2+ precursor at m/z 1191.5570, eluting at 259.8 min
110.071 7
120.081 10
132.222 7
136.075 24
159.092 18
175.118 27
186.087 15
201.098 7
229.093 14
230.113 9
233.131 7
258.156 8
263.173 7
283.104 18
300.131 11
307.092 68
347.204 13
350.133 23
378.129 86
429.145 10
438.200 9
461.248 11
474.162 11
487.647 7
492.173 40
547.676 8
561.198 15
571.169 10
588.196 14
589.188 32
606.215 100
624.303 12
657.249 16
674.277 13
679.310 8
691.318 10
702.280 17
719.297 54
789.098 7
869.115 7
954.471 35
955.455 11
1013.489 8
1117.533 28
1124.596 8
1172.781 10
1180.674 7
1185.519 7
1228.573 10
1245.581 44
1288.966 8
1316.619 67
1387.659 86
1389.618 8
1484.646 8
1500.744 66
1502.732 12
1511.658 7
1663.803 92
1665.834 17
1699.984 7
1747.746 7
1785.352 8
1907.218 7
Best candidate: (+27.99)-YDANNIYLAAQYTQTYNATR, probability 85%
Molecular formula: C105H152N28O36; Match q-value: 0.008; Neutral mass: 2381.099 Da
Identified fragments: 136.075 = immonium Y, 175.118 = y(1)+, 186.087 = internal AN, 201.098 = internal NN-CO, 229.093 = internal NN, 230.113 = internal TQ, 258.156 = y(2)-H2O+, 300.131 = internal ANN, 307.092 = b(2)+, 347.204 = y(3)+, 350.133 = a(3)+, 378.129 = b(3)+, 461.248 = y(4)+, 474.162 = b(4)-H2O+, 492.173 = b(4)+, 589.188 = b(5)-NH3+, 606.215 = b(5)+, 624.303 = y(5)+, 702.280 = b(6)-NH3+, 719.297 = b(6)+, 954.471 = y(8)+, 1117.533 = y(9)+, 1228.573 = y(10)-NH3+, 1245.581 = y(10)+, 1316.619 = y(11)+, 1387.659 = y(12)+, 1500.744 = y(13)+, 1663.803 = y(14)+

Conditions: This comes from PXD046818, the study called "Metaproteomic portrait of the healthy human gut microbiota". Fecal samples from existing datasets; LC-MS/MS data-dependent label-free acquisition on Orbitrap instruments, no subcellular or offline peptide fractionation; preparation per original studies. The peptides come from proteins digested with trypsin. The mass spectrometer used was orbitrap, with HCD as the fragmentation method.